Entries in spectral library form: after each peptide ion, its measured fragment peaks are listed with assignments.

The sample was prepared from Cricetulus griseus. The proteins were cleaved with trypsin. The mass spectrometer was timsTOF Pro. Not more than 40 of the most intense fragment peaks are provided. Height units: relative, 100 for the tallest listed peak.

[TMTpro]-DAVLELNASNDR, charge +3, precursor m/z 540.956
- mass=141.0690;height=21
- mass=151.0730;height=7
- mass=158.0870;height=34
- mass=169.0700;height=8
- mass=175.1210;height=22 "y1+"
- mass=215.1390;height=5
- mass=219.1320;height=11
- mass=223.1650;height=7
- mass=229.1270;height=8
- mass=231.1340;height=28
- mass=239.0930;height=7
- mass=247.0970;height=7
- mass=253.2420;height=60
- mass=255.2520;height=74
- mass=257.2570;height=100
- mass=261.2690;height=81
- mass=265.2840;height=60
- mass=271.1400;height=13
- mass=275.1750;height=12
- mass=299.1710;height=12 "internal-LNA"
- mass=309.2040;height=6
- mass=311.1590;height=7
- mass=313.2250;height=7
- mass=321.1750;height=9
- mass=329.1270;height=5
- mass=333.1280;height=8
- mass=367.1450;height=6
- mass=370.1370;height=6
- mass=391.1400;height=5
- mass=420.2400;height=29 "b1+"
- mass=463.2850;height=14 "a2+"
- mass=490.2810;height=7
- mass=491.2770;height=42 "b2+"
- mass=562.2580;height=14 "y5+"
- mass=562.3520;height=16 "a3+"
- mass=590.3460;height=43 "b3+"
- mass=659.2710;height=8 "y6-NH3+"
- mass=676.3030;height=19 "y6+"
- mass=703.4340;height=11 "b4+"
- mass=789.3870;height=12 "y7+"
Certainty: 99%

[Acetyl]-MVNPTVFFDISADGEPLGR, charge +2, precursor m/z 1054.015
- mass=120.0810;height=14 "immonium F"
- mass=146.0680;height=6
- mass=169.0960;height=5
- mass=171.1150;height=7
- mass=173.1230;height=4
- mass=174.0610;height=3 "b1+"
- mass=175.1200;height=8 "y1+"
- mass=181.0990;height=21
- mass=183.1510;height=6
- mass=212.1060;height=4
- mass=214.1200;height=3
- mass=253.2440;height=11
- mass=257.2590;height=9
- mass=259.2560;height=9
- mass=261.2700;height=8
- mass=265.2840;height=8
- mass=309.1810;height=3
- mass=315.1760;height=3
- mass=421.2840;height=5
- mass=442.2780;height=7 "y4+"
- mass=567.2580;height=11 "b5-H2O+"
- mass=585.2760;height=4 "b5+"
- mass=628.3430;height=11 "y6+"
- mass=639.3280;height=4
- mass=666.3290;height=19 "b6-H2O+"
- mass=684.3530;height=4
- mass=707.3430;height=4 "internal-PTVFFD"
- mass=743.3730;height=5 "y7+"
- mass=814.4050;height=11 "y8+"
- mass=901.4370;height=9 "y9+"
- mass=1014.5310;height=5 "y10+"
- mass=1129.5649;height=9 "y11+"
- mass=1139.5380;height=3
- mass=1276.6190;height=7 "y12+"
- mass=1423.6910;height=5 "y13+"
- mass=1702.8521;height=4 "y16-H2O+"
- mass=1720.8521;height=18 "y16+"
- mass=2106.1050;height=25
- mass=2108.1509;height=6
- mass=2109.1541;height=100
Certainty: 99%

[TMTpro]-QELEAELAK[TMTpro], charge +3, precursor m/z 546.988
- mass=110.0720;height=15
- mass=117.0590;height=3
- mass=120.0820;height=28
- mass=155.0870;height=10
- mass=158.0840;height=5
- mass=161.0920;height=7
- mass=175.1200;height=6
- mass=203.1390;height=10
- mass=231.1210;height=5
- mass=253.2440;height=82
- mass=255.2520;height=86
- mass=257.2550;height=94
- mass=259.2630;height=86
- mass=263.2770;height=100
- mass=267.2920;height=91
- mass=271.1400;height=10
- mass=281.1620;height=5
- mass=287.1340;height=7
- mass=299.1680;height=4
- mass=339.2070;height=3
- mass=355.1720;height=4
- mass=361.1070;height=4
- mass=376.2540;height=6
- mass=406.2610;height=3
- mass=433.2770;height=11 "b1+"
- mass=451.3190;height=17 "y1+"
- mass=505.2900;height=12
- mass=522.3570;height=27 "y2+"
- mass=534.3230;height=7 "a2+"
- mass=562.3190;height=43 "b2+"
- mass=575.3120;height=3
- mass=647.4190;height=6
- mass=675.4010;height=23 "b3+"
- mass=776.4540;height=4 "a4+"
- mass=803.4270;height=4
- mass=804.4400;height=22 "b4+"
- mass=835.5270;height=3 "y5+"
- mass=875.4850;height=5 "b5+"
- mass=877.4980;height=4
- mass=1004.5260;height=5 "b6+"
Certainty: 99%

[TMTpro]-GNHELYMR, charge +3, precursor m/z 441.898
- mass=110.0720;height=100 "immonium H"
- mass=116.0730;height=7
- mass=136.0760;height=87 "immonium Y"
- mass=176.0990;height=8
- mass=189.0770;height=5
- mass=190.0620;height=30
- mass=195.0900;height=3
- mass=207.0900;height=15
- mass=215.1400;height=4
- mass=229.1260;height=8
- mass=237.0990;height=14
- mass=239.1120;height=12
- mass=247.1470;height=6
- mass=253.2410;height=38
- mass=255.2520;height=38
- mass=257.2560;height=40
- mass=259.2580;height=41
- mass=263.2760;height=40
- mass=265.2820;height=52
- mass=289.1340;height=3 "y2-NH3+"
- mass=293.1340;height=7
- mass=315.1380;height=13
- mass=323.1280;height=6
- mass=327.1500;height=6
- mass=329.1460;height=8
- mass=343.1070;height=7
- mass=347.0950;height=15
- mass=349.2260;height=13
- mass=362.2360;height=7 "b1+"
- mass=387.1790;height=5
- mass=393.1550;height=5
- mass=435.1160;height=4
- mass=437.2130;height=8
- mass=448.2840;height=8 "a2+"
- mass=452.1980;height=3 "y3-NH3+"
- mass=469.2230;height=3 "y3+"
- mass=476.2780;height=14 "b2+"
- mass=582.3060;height=10 "y4+"
- mass=693.3440;height=5 "y5-H2O+"
- mass=711.3490;height=6 "y5+"
Certainty: 99%